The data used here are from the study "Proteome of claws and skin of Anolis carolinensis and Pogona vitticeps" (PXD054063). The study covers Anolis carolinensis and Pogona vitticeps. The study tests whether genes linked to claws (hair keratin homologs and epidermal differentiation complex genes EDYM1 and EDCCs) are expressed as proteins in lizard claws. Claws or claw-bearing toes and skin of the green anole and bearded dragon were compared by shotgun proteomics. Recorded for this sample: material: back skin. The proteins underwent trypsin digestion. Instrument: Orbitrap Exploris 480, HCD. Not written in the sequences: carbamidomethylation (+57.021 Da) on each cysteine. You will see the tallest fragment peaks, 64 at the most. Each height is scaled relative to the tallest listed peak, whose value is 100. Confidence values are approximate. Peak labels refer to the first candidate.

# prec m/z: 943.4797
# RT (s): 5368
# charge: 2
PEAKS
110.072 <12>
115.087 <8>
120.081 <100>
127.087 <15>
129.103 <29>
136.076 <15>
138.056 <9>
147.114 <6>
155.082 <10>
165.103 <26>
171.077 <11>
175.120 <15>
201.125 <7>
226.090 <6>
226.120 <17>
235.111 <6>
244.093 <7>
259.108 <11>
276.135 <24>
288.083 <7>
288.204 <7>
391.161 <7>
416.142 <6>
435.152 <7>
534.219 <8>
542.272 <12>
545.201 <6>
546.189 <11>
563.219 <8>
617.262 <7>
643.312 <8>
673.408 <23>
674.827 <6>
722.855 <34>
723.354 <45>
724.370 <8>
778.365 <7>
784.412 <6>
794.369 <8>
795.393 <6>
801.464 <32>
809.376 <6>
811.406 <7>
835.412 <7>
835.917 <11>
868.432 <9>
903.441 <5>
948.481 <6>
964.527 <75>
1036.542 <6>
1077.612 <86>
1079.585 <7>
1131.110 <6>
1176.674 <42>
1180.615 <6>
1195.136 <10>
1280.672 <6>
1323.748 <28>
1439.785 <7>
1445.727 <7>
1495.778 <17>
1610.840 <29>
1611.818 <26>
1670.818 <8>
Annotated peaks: y_1 +R 175.120; y_2 +L 288.204; y_6 673.408; y_7 +Q 801.464; y_8 +Y 964.527; y_9 +L 1077.612; y_10 +V 1176.674; y_11 +F 1323.748; y_13 +GD 1495.778; y_14 +D 1610.840; b_2 +FQ 276.135; b_3 +D 391.161; b_5 +GD 563.219; b_2-17 259.108; b_5-18 545.201; b_5-17 546.189; internal-QD 244.093; internal-DGD 288.083; internal-QDGD 416.142; internal-DGDF 435.152; immonium F 120.081; immonium Y 136.076
First choice: FQDGDFVLYQSNAILR
Assignment confidence: 0.99
Mods: none
Formula: C86H128N22O26
Calculated monoisotopic mass: 1884.9370 Da
Cleavages seen: 10 of 15
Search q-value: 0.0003
Stretches of unproven order: F1-Q2, G4-D5, S11-I14